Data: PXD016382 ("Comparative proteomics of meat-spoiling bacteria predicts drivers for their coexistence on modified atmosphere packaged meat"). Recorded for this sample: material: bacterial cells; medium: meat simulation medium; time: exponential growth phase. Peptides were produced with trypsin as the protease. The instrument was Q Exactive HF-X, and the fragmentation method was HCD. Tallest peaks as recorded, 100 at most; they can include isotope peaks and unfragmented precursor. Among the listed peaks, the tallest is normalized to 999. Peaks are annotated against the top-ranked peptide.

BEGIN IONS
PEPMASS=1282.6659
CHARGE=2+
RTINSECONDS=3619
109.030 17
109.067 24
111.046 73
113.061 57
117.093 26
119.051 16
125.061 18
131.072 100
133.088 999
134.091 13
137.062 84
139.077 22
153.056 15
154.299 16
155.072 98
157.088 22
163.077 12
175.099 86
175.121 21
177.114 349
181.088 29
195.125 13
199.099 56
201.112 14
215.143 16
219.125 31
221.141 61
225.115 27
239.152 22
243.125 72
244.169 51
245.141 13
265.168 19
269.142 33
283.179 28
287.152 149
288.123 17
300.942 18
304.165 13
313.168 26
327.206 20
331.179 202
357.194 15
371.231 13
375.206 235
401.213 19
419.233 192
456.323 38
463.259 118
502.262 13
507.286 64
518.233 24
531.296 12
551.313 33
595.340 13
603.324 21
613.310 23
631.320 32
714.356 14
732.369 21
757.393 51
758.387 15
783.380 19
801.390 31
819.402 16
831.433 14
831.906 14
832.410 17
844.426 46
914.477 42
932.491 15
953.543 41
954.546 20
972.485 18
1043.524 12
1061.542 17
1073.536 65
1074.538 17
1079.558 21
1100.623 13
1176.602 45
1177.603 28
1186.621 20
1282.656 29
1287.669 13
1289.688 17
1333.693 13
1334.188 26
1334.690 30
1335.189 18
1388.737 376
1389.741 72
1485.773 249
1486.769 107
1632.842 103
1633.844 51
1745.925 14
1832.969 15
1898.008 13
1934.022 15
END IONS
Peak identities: 175.121 y1, 304.165 y2, 518.233 b5, 531.296 y4, 603.324 a6, 613.310 b6-H2O, 631.320 b6, 714.356 b7-H2O, 732.369 b7, 757.393 y6, 801.390 b8-H2O, 819.402 b8, 844.426 y7, 914.477 b9-H2O, 932.491 b9, 972.485 y8, 1061.542 b10-H2O, 1073.536 y9, 1074.538 y9 iso1, 1079.558 b10, 1176.602 b11, 1177.603 b11 iso1, 1186.621 y10, 1287.669 y11, 1485.773 y13, 1486.769 y13 iso1, 1632.842 y14, 1633.844 y14 iso1, 1745.925 y15, 1832.969 y16, 1934.022 y17
Sequence: MVTEGITSLFPTTITQSPENIER
How sure: 99%
Close rivals: none close
Modifications: none
Bond coverage: 16 of 22
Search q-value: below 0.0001
Observed mass: 2563.317 Da